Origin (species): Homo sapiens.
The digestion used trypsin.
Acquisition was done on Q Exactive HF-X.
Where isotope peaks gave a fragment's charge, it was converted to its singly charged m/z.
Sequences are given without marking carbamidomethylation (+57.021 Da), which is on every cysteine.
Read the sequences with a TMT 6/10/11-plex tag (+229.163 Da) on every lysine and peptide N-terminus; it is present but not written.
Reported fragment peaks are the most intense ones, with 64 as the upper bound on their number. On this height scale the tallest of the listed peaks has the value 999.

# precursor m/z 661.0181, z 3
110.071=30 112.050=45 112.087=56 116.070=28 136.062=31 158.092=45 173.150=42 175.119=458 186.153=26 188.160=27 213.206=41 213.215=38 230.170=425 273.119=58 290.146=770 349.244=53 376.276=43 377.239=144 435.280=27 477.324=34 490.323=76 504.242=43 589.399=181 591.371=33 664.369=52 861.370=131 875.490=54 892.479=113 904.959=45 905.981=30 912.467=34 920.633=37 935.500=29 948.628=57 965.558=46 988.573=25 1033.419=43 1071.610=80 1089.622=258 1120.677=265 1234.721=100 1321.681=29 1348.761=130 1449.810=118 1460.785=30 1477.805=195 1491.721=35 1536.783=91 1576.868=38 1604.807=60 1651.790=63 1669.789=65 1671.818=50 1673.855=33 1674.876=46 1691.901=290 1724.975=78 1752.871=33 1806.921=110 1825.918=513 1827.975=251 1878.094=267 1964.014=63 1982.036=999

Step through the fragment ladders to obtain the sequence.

Charge 3+ and m/z 661.0181 put the neutral mass of the precursor at 1980.032 Da.

Starting from water plus a proton (19.018), the y series reads from the C-terminus:
y1 175.119: +156.101 = R
y2 290.146: +115.027 = D
y4 504.242: +214.096 = possibly D + V (order not shown)
y 861.370: +357.128 = residues left unassigned
y 1033.419: +172.049 = possibly D + G (order not shown)
y 1491.721: +458.302 = possibly K(+229.16) + T (order not shown)
y 1604.807: +113.086 = L/I
Last y ion to whole peptide (MH+): 376.23 = F with the terminal +229.16

b series, N-terminal end first, starting from the mass of a proton (1.007):
b1 377.239: +376.232 = F with the terminal +229.16
b2 490.323: +113.084 = L/I
b3 591.371: +101.048 = T
b4 948.628: +357.257 = K(+229.16)
b6 1120.677: +172.049 = possibly D + G (order not shown)
b7 1234.721: +114.044 = N
b8 1348.761: +114.040 = N
b9 1477.805: +129.044 = E
b10 1576.868: +99.063 = V
b11 1691.901: +115.033 = D
b12 1806.921: +115.020 = D
From: last b ion; to: whole peptide (MH+ - H2O); difference: 156.11 = R

These singly charged ions give only part of the sequence: FLTK<172.049>NNEVDDR. Any L could be I.

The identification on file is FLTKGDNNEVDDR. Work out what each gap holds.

GD accounts for the 172.049 gap (calc. 172.048).
Total: 1980.032 Da calculated, 1980.032 Da from the precursor.

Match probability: 99%
Peak assignments: 112.087: R-NH3 immonium | 158.092: y1-NH3 | 175.119: y1 | 230.170: intact tag | 273.119: y2-NH3 | 290.146: y2 | 349.244: a1 | 377.239: b1 | 490.323: b2 | 504.242: y4 | 591.371: b3 | 861.370: y7 | 920.633: a4 | 948.628: b4 | 1033.419: y9 | 1120.677: b6 | 1234.721: b7 | 1348.761: b8 | 1449.810: a9 | 1460.785: b9-NH3 | 1477.805: b9 | 1491.721: y11 | 1576.868: b10 | 1604.807: y12 | 1674.876: b11-NH3 | 1691.901: b11 | 1806.921: b12